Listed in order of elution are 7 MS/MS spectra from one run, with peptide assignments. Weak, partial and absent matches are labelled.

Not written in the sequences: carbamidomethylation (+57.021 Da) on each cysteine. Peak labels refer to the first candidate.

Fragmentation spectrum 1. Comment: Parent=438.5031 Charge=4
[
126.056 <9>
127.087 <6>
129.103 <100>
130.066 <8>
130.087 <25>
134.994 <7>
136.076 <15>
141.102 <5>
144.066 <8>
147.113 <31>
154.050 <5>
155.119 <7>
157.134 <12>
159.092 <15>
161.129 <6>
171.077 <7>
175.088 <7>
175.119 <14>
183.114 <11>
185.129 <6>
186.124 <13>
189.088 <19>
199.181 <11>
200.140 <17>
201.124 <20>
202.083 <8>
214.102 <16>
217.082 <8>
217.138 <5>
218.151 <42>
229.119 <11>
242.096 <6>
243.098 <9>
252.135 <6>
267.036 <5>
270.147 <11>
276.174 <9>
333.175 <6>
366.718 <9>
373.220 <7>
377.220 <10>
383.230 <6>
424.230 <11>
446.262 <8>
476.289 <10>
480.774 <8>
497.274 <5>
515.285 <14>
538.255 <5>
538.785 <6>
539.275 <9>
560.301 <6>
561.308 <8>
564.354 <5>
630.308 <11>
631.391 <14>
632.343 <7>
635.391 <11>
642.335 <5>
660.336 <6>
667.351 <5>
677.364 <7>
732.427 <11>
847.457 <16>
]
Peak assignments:
147.113  y1
218.151  y2
333.175  y3
446.262  y4
732.427  y7
366.718  y7++
847.457  y8
424.230  y8++
480.774  y9++
276.174  b2
377.220  b3
476.289  b4
677.364  b6
129.103  y1-H2O
130.087  y1-NH3
200.140  y2-H2O
201.124  y2-NH3
660.336  b6-NH3
Proposed peptides:
* KFTVSNIIDTGKIDAK at M+1 (0.99)
Molecular formula: C78H132N20O25
Calculated monoisotopic mass: 1748.9672 Da
Bond coverage: 11 of 15
Protein's organism: Kuenenia stuttgartiensis

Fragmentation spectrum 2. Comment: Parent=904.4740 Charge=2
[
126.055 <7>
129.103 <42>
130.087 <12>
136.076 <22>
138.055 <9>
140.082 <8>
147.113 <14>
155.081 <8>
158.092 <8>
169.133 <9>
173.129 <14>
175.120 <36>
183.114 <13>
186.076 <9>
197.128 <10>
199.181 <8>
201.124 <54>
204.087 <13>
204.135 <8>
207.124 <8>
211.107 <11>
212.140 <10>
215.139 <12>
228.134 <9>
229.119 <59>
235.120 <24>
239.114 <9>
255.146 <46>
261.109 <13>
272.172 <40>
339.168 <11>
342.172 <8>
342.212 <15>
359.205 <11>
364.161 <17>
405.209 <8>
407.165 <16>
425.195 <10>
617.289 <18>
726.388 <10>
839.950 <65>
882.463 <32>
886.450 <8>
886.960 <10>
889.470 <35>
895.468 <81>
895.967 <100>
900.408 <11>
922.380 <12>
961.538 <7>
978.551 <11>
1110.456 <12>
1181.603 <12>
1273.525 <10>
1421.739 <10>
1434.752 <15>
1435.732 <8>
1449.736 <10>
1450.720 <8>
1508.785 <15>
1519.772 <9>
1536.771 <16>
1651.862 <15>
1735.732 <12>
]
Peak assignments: nothing assigned
Proposed peptides: unidentified

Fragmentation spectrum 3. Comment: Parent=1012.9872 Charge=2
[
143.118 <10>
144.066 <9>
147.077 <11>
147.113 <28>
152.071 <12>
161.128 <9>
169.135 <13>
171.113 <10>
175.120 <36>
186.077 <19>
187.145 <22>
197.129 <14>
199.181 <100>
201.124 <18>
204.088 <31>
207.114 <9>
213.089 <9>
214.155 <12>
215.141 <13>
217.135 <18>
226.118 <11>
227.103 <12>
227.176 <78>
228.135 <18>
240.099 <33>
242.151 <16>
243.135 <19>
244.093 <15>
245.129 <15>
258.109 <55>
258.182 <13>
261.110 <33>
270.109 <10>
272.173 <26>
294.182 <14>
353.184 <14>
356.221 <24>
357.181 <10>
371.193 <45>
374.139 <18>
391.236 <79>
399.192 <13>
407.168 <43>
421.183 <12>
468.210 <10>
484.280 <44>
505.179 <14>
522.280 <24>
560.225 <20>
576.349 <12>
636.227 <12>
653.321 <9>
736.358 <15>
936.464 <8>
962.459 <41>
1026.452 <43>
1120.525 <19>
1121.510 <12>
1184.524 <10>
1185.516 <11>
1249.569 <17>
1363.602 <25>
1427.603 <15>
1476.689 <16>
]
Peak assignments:
147.113  y1
294.182  y2
391.236  y3
522.280  y4
653.321  y5
1026.452  y8
1184.524  y10
1427.603  y12
227.176  b2
356.221  b3
484.280  b4
736.358  y6-CH4SO
962.459  y8-CH4SO
1120.525  y10-CH4SO
1249.569  y11-CH4SO
1363.602  y12-CH4SO
1476.689  y13-CH4SO
199.181  a2
353.184  internal IEQ-H2O
357.181  internal INE
371.193  internal IEQ
374.139  internal PEM(+15.99)
505.179  internal PEM(+15.99)M
636.227  internal PEM(+15.99)MM
Proposed peptides:
* IIEQINEGTPEM(+15.99)MMPFK at M+1 (0.95)
Molecular formula: C88H142N20O28S3
Calculated monoisotopic mass: 2022.9465 Da
Bond coverage: 11 of 16

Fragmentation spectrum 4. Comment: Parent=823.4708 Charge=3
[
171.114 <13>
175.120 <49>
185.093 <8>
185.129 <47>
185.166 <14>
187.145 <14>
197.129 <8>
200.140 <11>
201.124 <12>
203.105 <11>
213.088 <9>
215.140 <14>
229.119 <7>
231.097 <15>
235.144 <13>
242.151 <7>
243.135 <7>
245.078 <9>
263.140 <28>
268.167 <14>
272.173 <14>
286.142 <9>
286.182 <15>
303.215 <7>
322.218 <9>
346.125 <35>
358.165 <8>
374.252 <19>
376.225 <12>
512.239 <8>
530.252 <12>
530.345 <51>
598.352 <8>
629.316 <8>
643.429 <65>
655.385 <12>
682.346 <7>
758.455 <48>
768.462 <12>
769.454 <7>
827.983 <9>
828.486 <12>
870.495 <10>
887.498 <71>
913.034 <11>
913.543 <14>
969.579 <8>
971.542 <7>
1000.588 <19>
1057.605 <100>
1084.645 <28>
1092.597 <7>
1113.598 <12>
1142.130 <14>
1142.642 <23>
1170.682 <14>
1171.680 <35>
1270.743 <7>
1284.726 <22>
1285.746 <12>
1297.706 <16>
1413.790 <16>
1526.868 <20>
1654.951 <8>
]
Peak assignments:
175.120  y1
303.215  y2
374.252  y3
530.345  y5
643.429  y6
322.218  y6++
758.455  y7
887.498  y8
1000.588  y9
1057.605  y10
1170.682  y11
1284.726  y12
1413.790  y13
1526.868  y14
1654.951  y15
827.983  y15++
913.034  y17++
969.579  y18++
1142.130  y21++
185.129  b2
530.252  b5
1297.706  b12
268.167  b3-H2O
512.239  b5-H2O
682.346  b7-H2O
171.114  internal LG
187.145  internal IT-CO
197.129  internal IT-H2O
200.140  internal AK
201.124  internal DL-CO
203.105  internal TE-CO
213.088  internal TE-H2O
215.140  internal IT
229.119  internal DL
231.097  internal TE
243.135  internal LE
245.078  internal ED
286.142  internal DLG
346.125  internal TED
358.165  internal EDL
828.486  y15++ iso1
913.543  y17++ iso1
1171.680  y11 iso1
Proposed peptides:
* AITEDLGLKLENIGIEDLGVAKR at M+1 (0.99)
Molecular formula: C108H187N29O36
Calculated monoisotopic mass: 2466.3694 Da
Bond coverage: 17 of 22
Protein's organism: Kuenenia stuttgartiensis

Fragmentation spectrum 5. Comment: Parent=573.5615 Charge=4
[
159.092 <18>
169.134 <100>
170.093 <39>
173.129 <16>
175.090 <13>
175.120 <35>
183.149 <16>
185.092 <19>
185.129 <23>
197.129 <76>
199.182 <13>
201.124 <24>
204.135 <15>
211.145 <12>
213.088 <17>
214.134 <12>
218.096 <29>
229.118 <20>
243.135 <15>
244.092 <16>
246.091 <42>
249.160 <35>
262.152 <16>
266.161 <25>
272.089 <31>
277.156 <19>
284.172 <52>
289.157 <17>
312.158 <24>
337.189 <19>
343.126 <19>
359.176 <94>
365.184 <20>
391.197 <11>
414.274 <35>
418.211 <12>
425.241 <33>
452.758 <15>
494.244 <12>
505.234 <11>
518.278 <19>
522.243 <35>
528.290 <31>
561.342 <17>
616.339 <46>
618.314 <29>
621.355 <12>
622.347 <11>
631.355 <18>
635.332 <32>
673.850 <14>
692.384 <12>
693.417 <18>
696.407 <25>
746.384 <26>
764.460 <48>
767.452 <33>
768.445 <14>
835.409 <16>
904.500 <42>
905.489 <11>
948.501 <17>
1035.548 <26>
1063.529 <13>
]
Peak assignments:
284.172  y2
696.407  y6
767.452  y7
904.500  y8
452.758  y8++
1035.548  y9
518.278  y9++
616.339  y11++
673.850  y12++
246.091  b2
359.176  b3
522.243  b4
635.332  b5
266.161  y2-H2O
622.347  y5-NH3
218.096  a2
494.244  a4
312.158  internal DPV
425.241  internal PVID
Proposed peptides:
* NMLYLPVIDPVMHAGELIHK at M+1 (0.99)
Molecular formula: C105H168N26O27S2
Calculated monoisotopic mass: 2289.2014 Da
Bond coverage: 11 of 19

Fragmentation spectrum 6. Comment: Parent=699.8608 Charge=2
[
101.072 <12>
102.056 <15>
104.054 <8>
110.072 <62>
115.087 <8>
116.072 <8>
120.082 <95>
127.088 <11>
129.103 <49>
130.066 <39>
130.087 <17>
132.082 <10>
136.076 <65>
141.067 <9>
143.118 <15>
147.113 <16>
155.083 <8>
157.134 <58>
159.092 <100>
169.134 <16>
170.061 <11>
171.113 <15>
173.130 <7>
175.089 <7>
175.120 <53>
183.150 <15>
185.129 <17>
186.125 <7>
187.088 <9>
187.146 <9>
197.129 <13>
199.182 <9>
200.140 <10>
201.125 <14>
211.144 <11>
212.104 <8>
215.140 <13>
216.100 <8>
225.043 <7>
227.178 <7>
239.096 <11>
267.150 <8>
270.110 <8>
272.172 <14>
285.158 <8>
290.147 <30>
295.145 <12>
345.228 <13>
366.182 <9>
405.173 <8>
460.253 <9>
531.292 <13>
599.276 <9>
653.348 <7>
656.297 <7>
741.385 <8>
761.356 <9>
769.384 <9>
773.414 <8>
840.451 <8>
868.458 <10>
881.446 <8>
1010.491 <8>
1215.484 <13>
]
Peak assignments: nothing assigned
Proposed peptides: not identified

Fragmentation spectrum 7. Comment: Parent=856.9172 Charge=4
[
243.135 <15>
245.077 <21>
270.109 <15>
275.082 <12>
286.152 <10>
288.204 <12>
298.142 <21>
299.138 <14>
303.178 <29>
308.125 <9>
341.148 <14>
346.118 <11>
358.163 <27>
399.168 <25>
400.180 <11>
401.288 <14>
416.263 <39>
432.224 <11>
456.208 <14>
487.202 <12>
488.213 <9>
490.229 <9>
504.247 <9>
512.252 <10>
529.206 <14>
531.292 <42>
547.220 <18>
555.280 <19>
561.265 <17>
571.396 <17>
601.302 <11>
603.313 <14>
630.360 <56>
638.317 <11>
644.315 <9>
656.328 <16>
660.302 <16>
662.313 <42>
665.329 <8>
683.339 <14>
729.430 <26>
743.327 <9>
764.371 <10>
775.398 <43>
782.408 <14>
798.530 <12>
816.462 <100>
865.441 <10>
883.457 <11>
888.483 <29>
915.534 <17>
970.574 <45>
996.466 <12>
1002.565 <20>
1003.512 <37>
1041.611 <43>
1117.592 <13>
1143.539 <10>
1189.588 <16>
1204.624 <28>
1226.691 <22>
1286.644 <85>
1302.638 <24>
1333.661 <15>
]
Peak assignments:
303.178  y2
416.263  y3
531.292  y4
630.360  y5
729.430  y6
816.462  y7
915.534  y8
1002.565  y9
1117.592  y10
1204.624  y11
1333.661  y12
683.339  b7
782.408  b8
883.457  b9
286.152  y2-NH3
665.329  b7-H2O
865.441  b9-H2O
270.109  internal PDG
298.142  internal PEA
341.148  internal PDGA
346.118  internal CNA
456.208  internal PEASA
488.213  internal PDGAF
555.280  internal PEASAV
601.302  internal PDGAFL
Proposed peptides:
* VQPEASAVTPDGAFLYVCNAESDSVSVVDIQR at M+1 (0.65)
* VQPEASAVTPDGAFLYVCN(+0.98)AESDSVSVVDIQR (0.25)

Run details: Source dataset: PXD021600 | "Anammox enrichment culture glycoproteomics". The study's record names Candidatus Kuenenia stuttgartensis and Candidatus Brocadia sapporoensis. Recorded for this sample: material: enrichment culture biomass. The sample was digested using trypsin. Data were collected with HCD fragmentation on Q Exactive.